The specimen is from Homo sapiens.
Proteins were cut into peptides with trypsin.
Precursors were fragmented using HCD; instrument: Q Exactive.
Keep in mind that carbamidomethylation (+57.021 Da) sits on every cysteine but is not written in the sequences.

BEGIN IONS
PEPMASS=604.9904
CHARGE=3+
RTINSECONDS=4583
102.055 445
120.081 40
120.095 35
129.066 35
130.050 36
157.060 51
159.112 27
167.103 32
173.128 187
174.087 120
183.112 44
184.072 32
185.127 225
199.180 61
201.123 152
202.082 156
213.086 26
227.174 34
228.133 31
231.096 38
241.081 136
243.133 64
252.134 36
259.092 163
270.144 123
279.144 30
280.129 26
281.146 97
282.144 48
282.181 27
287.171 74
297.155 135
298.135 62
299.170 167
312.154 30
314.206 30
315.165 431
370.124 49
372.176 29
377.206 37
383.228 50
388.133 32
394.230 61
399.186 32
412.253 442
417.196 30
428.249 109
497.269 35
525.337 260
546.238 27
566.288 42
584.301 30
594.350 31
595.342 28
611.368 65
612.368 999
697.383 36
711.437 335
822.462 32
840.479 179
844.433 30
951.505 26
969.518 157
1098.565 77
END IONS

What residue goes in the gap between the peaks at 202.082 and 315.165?
The interval measures 113.083 and matches leucine or isoleucine (L/I), residue mass 113.084.

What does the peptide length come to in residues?
It has 16 residues.

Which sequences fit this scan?
1. NSLISSLEEEVSILNR(+10.01) - confident, 99%

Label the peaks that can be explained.
y5 (612.37), imm. E (102.06), y3 (412.25), b3 (315.17), y6 (711.44), y4 (525.34), y1 (185.13), int. SL-CO (173.13), y7 (840.48), y2 (299.17), int. EE (259.09), y8 (969.52), b2 (202.08), int. SL (201.12), int. EE-H2O (241.08), b3-H2O (297.16), a2 (174.09), b4 (428.25), y9 (1098.57), a3 (287.17), int. LE (243.13), b3-NH3 (298.14), int. LI-CO (199.18), int. EEE-H2O (370.12), y2-NH3 (282.14), int. SL-H2O (183.11), int. EE-CO (231.10), b7-H2O (697.38), b5-H2O (497.27), int. LI (227.17), y7-H2O (822.46), b2-H2O (184.07), int. EEE (388.13), int. LN (228.13), b8 (844.43), int. SSLE (417.20), b6-H2O (584.30), int. SLI (314.21), int. LEE (372.18), y5-NH3 (595.34), y8-H2O (951.51)

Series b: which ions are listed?
b2, b3, b4 and b8.

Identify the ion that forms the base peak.
What appears at m/z 612.368 is y5, namely the last 5 residues (SILNR), charge 1+.